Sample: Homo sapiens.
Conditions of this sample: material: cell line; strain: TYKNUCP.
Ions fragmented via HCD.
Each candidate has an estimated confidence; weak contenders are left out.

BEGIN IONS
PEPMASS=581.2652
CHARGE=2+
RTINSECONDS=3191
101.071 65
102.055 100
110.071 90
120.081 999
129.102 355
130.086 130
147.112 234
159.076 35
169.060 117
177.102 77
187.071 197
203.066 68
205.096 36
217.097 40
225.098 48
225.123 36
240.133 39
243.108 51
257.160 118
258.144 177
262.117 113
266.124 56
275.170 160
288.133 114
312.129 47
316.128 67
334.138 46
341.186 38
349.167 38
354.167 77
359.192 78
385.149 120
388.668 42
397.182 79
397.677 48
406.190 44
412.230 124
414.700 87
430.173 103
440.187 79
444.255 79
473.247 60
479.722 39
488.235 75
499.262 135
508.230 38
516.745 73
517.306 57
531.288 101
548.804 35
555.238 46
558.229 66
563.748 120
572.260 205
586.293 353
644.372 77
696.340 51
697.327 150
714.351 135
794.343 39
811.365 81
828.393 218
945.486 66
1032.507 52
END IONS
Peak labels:
147.112 → y1+ +K
275.170 → y2+ +Q
412.230 → y3+ +H
499.262 → y4+ +S
586.293 → y5+ +S
714.351 → y6+ +Q
828.393 → y7+ +N
414.700 → y7++
488.235 → y8++ +F
516.745 → y9++ +G
187.071 → b2+ +EG
334.138 → b3+ +F
129.102 → y1-H2O+
130.086 → y1-NH3+
257.160 → y2-H2O+
258.144 → y2-NH3+
696.340 → y6-H2O+
697.327 → y6-NH3+
349.167 → y6-NH3++
811.365 → y7-NH3+
406.190 → y7-NH3++
479.722 → y8-NH3++
508.230 → y9-NH3++
169.060 → b2-H2O+
316.128 → b3-H2O+
430.173 → b4-H2O+
558.229 → b5-H2O+
102.055 → a1+
159.076 → a2+
572.260 → parent-H2O++
177.102 → GF-CO internal
205.096 → GF internal
225.098 → SH internal
243.108 → NQ internal
262.117 → FN internal
266.124 → HQ internal
312.129 → SSH internal
440.187 → QSSH internal
101.071 → imm. Q
110.071 → imm. H
120.081 → imm. F
Match: EGFNQSSHQK
Conf.: firm, 99%
PTMs: none | Share of listed intensity explained: 78% | Backbone bonds with an ion: 9 of 9 | Protein: UDP-N-acetylhexosamine pyrophosphorylase (UAP1, Q16222) | Position in protein: 54-63 | Organism: Homo sapiens | Residues the ladder does not order: none